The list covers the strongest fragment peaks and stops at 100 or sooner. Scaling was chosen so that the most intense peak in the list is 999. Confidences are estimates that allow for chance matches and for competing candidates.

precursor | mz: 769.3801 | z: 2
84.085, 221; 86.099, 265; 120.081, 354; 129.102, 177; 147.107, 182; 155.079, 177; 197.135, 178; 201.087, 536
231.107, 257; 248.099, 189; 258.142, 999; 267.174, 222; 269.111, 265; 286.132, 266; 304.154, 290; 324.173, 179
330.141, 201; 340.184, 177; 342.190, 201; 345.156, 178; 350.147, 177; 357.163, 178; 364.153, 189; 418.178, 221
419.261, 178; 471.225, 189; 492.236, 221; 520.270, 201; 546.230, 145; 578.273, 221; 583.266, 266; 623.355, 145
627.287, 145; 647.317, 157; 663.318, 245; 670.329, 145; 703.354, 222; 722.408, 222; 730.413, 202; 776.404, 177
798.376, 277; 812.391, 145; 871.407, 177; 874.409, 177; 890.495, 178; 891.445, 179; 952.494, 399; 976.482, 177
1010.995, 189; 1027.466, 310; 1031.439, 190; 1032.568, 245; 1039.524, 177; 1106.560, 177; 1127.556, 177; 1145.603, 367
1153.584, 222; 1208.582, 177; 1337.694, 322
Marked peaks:
722.408 → y6
952.494 → y8 +TE
1039.524 → y9 +S
520.270 → y9^2+
1153.584 → y10 +N
1337.694 → y12 +LA
201.087 → b2 +AE
129.102 → y1-18
364.153 → internal ESF
120.081 → imm. F
Suggested sequence: AELANSTEVLESFK
Conf.: strong
Modifications: none | Formula: C67H108N16O25 | Calculated mass: 1536.7672 Da | Matched intensity: 21% | Cleavages seen: 5 of 13 | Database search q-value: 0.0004 | Species: Homo sapiens | Precursor neutral mass: 1536.746 Da

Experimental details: Origin (species): Homo sapiens. The sample: strain: 201B7 induced pluripotent stem cell line (passage 32); material: cell lysate tryptic digest. Digest: trypsin. The data come from TripleTOF 5600.